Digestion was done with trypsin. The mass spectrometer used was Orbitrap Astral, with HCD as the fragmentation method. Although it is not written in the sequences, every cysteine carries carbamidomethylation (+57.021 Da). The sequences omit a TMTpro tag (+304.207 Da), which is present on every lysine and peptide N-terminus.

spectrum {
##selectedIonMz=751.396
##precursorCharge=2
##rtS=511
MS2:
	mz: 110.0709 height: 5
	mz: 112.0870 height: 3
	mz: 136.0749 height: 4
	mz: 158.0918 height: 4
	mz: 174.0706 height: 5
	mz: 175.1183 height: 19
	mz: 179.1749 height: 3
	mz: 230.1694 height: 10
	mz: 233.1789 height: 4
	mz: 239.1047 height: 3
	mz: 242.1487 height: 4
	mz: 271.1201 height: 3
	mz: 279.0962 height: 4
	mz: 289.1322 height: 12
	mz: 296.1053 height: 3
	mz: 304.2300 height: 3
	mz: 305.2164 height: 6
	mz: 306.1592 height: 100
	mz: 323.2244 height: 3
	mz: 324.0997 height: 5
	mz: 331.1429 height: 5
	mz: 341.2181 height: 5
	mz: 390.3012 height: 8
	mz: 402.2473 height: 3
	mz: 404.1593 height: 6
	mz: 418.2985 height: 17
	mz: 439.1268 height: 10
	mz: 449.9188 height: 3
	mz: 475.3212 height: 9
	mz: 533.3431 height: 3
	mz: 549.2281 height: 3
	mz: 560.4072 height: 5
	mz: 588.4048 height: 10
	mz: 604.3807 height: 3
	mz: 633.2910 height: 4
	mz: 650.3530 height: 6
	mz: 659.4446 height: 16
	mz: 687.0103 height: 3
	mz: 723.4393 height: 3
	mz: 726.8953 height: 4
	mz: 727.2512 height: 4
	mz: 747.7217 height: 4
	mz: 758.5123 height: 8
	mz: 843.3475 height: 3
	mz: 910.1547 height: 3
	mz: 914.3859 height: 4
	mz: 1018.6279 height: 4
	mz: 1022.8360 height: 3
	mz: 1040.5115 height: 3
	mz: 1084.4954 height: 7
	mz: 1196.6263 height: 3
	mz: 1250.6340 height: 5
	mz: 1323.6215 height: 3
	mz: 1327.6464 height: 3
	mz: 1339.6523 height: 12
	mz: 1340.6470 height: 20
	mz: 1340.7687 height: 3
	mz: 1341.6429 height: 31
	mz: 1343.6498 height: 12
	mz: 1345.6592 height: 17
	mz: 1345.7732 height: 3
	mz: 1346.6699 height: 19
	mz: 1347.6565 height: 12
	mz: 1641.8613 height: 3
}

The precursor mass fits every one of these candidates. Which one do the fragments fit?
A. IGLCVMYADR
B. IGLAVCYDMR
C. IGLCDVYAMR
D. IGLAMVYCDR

It is B, IGLAVCYDMR. Count of matched b and y ions: 7 for A, 12 for B, 9 for C and 9 for D.

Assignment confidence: very high
Marked peaks:
| m/z | ion |
|---|---|
| 306.1592 | y2 |
| 175.1183 | y1 |
| 418.2985 | b1 |
| 659.4446 | b4 |
| 289.1322 | y2-NH3 |
| 439.1268 | internal CYD |
| 588.4048 | b3 |
| 475.3212 | b2 |
| 758.5123 | b5 |
| 390.3012 | a1 |
| 1084.4954 | y9 |
| 305.2164 | cleaved tag |
| 404.1593 | y3-NH3 |
| 560.4072 | a3 |
| 324.0997 | internal CY |
| 341.2181 | internal GLAV |
| 331.1429 | internal AVC |
| 242.1487 | internal GLA |
| 136.0749 | immonium Y |
| 158.0918 | y1-NH3 |
| 914.3859 | y7 |
| 279.0962 | internal YD |
| 727.2512 | y5-NH3 |
| 112.0870 | immonium R-NH3 |
| 843.3475 | y6 |
| 1327.6464 | b9 |
| 296.1053 | internal CY-CO |
| 1196.6263 | b8 |